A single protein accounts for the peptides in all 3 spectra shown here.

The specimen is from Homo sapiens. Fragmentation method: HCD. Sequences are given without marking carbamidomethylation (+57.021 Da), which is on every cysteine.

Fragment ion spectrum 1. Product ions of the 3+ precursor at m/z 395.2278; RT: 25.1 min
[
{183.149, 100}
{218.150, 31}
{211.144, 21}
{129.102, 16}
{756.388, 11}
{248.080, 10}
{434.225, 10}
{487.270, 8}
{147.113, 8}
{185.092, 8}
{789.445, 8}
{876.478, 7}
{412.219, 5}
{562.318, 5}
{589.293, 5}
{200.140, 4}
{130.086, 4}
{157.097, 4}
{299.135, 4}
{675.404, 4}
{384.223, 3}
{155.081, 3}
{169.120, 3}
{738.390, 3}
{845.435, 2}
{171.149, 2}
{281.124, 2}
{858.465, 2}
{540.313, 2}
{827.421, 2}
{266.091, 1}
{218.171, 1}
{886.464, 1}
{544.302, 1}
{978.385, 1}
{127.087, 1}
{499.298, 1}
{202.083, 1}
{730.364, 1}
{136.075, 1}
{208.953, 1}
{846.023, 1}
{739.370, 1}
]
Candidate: PIPSNLKSEAK - secure
Ion assignments: {"147.113": "y1", "218.150": "y2", "434.225": "y4", "562.318": "y5", "675.404": "y6", "789.445": "y7", "876.478": "y8", "487.270": "y9(2+)", "211.144": "b2", "129.102": "y1-H2O", "130.086": "y1-NH3", "200.140": "y2-H2O", "858.465": "y8-H2O", "183.149": "a2", "157.097": "PS-CO internal", "185.092": "PS internal", "202.083": "SN internal", "281.124": "PSN-H2O internal", "299.135": "PSN internal", "412.219": "IPSN internal", "540.313": "PSNLK internal"}

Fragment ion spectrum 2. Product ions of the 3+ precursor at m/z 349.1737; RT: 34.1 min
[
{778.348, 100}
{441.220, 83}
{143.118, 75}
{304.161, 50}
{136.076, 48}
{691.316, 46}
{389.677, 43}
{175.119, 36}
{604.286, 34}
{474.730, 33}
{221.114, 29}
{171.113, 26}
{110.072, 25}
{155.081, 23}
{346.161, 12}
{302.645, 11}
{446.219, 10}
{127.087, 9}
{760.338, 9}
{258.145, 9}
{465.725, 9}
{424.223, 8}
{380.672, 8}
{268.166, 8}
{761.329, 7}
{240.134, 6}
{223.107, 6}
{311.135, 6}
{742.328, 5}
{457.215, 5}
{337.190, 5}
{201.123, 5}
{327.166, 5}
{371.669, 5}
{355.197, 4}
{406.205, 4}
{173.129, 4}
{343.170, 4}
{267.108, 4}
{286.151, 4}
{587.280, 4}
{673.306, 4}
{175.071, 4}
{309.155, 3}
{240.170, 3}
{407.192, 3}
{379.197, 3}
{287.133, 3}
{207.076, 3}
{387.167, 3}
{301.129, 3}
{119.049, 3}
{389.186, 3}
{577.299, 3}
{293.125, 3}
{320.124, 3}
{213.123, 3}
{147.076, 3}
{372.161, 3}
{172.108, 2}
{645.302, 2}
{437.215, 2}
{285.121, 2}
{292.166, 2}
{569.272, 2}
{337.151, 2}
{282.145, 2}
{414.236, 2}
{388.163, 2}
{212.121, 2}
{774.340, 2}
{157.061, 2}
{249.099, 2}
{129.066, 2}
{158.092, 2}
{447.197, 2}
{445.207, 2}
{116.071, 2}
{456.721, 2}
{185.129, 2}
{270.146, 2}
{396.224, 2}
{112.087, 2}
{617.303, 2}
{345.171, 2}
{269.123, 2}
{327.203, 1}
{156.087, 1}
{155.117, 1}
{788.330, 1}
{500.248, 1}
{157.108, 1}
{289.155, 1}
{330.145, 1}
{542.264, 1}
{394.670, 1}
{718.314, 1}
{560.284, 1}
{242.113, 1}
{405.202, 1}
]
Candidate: PGLSSYHER - secure
Ion assignments: {"175.119": "y1", "304.161": "y2", "441.220": "y3", "221.114": "y3(2+)", "604.286": "y4", "302.645": "y4(2+)", "691.316": "y5", "346.161": "y5(2+)", "778.348": "y6", "389.677": "y6(2+)", "446.219": "y7(2+)", "474.730": "y8(2+)", "155.081": "b2", "268.166": "b3", "355.197": "b4", "157.108": "y1-H2O", "158.092": "y1-NH3", "286.151": "y2-H2O", "287.133": "y2-NH3", "673.306": "y5-H2O", "760.338": "y6-H2O", "380.672": "y6-H2O(2+)", "437.215": "y7-H2O(2+)", "465.725": "y8-H2O(2+)", "337.190": "b4-H2O", "424.223": "b5-H2O", "587.280": "b6-H2O", "127.087": "a2", "240.170": "a3", "327.203": "a4", "343.170": "parent-H2O(3+)", "143.118": "GL-CO internal", "147.076": "SS-CO internal", "157.061": "SS-H2O internal", "171.113": "GL internal", "173.129": "LS-CO internal", "175.071": "SS internal", "201.123": "LS internal", "240.134": "GLS-H2O internal", "249.099": "HE-H2O internal", "258.145": "GLS internal", "267.108": "HE internal", "301.129": "YH internal", "388.163": "SYH internal", "110.072": "immonium H", "112.087": "immonium R-NH3", "136.076": "immonium Y", "156.087": "b2+i"}

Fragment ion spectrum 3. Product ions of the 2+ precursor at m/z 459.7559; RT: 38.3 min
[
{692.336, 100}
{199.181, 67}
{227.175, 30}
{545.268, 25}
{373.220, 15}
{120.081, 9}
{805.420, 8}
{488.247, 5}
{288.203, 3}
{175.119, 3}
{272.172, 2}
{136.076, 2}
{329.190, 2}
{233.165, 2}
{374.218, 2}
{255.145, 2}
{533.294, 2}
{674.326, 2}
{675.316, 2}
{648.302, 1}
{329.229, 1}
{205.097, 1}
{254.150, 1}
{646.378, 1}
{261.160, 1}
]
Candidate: ILFGDTPR - secure
Ion assignments: {"175.119": "y1", "272.172": "y2", "373.220": "y3", "488.247": "y4", "545.268": "y5", "692.336": "y6", "805.420": "y7", "227.175": "b2", "255.145": "y2-NH3", "674.326": "y6-H2O", "675.316": "y6-NH3", "199.181": "a2", "205.097": "FG internal", "233.165": "LF-CO internal", "261.160": "LF internal", "120.081": "immonium F"}

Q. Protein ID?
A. SH3 domain-containing YSC84-like protein 1 (SH3YL1, Q96HL8).

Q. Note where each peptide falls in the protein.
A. PIPSNLKSEAK (4-14), ILFGDTPR (189-196), PGLSSYHER (270-278).

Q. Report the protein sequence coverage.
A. covered=28; length=342 residues; coverage=8%